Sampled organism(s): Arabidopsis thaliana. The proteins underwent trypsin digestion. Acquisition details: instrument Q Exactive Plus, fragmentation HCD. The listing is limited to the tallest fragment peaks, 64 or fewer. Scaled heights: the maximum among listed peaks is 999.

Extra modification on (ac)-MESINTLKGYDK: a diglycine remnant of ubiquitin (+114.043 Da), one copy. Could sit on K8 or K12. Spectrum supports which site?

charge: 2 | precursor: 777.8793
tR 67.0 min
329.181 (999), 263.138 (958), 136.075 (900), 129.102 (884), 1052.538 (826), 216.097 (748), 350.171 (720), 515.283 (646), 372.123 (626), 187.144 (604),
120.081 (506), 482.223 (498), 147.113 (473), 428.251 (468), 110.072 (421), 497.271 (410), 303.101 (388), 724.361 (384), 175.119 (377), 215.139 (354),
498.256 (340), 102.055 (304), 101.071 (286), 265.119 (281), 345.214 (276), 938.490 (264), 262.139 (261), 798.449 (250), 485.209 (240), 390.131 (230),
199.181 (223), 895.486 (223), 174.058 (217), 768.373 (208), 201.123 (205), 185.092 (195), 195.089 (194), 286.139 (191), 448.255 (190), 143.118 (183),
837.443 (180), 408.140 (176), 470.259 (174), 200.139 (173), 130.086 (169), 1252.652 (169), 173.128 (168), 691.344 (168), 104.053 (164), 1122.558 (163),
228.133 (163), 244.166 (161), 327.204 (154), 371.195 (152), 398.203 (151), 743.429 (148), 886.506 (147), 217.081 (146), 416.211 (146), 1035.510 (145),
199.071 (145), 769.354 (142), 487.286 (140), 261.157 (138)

The site of modification is K8; the peptide is (ac)-MESINTLK(gg)GYDK. Compatible with y1 at 147.113, y2 at 262.139 and y4 at 482.223: K8. Not compatible: K12.

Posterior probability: 99%
Identified fragments: internal-INT (329.181), imm Y (136.075), y1-H2O (129.102), y8 (1052.538), b3-H2O (372.123), y4 (482.223), y1 (147.113), b2 (303.101), y5 (724.361), imm E (102.055), y7 (938.490), y2 (262.139), b4-H2O (485.209), b3 (390.131), b1 (174.058), y6 (837.443), y1-NH3 (130.086), y10 (1252.652), y11^2 (691.344), imm M (104.053), internal-SINT (416.211), y8-NH3 (1035.510), prec-NH3^2 (769.354)